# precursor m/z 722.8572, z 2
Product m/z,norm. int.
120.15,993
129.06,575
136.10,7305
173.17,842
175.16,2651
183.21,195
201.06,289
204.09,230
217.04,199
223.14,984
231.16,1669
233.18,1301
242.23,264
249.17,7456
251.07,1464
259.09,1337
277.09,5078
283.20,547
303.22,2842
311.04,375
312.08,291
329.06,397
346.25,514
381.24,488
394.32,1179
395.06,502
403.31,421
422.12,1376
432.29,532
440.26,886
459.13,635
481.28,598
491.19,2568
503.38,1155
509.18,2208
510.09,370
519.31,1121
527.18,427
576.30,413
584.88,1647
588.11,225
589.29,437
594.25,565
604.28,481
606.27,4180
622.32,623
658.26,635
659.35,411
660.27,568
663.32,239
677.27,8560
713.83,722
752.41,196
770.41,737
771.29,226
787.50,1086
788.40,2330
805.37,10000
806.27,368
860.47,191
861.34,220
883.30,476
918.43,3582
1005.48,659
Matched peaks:
y1 +R: 175.16
y2 +K: 303.22
y3 +E: 432.29
y4 +S: 519.31
y5 +S: 606.27
y6 +A: 677.27
y7 +Q: 805.37
y7++: 403.31
y8 +L: 918.43
y9 +S: 1005.48
y9++: 503.38
y10++ +Y: 584.88
b2 +EF: 277.09
b3 +Y: 440.26
b4 +S: 527.18
y5-NH3: 589.29
y6-NH3: 660.27
y7-NH3: 788.40
y7-H2O++: 394.32
b2-H2O: 259.09
b3-H2O: 422.12
b4-H2O: 509.18
b5-H2O: 622.32
a2: 249.17
precursor-H2O++: 713.83
immonium F: 120.15
immonium Y: 136.10
b4-H2O isotope: 510.09
y7 isotope: 806.27
Proposed peptide: EFYSLQASSEKR
Confidence: confident, 99%
Share of listed intensity explained: 77%
Residues the ladder does not order: E1-F2

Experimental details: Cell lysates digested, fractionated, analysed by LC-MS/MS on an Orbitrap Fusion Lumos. Proteins were cut into peptides with trypsin. The measurements were made on Orbitrap Fusion Lumos. Fragment tolerance: 0.5 m/z.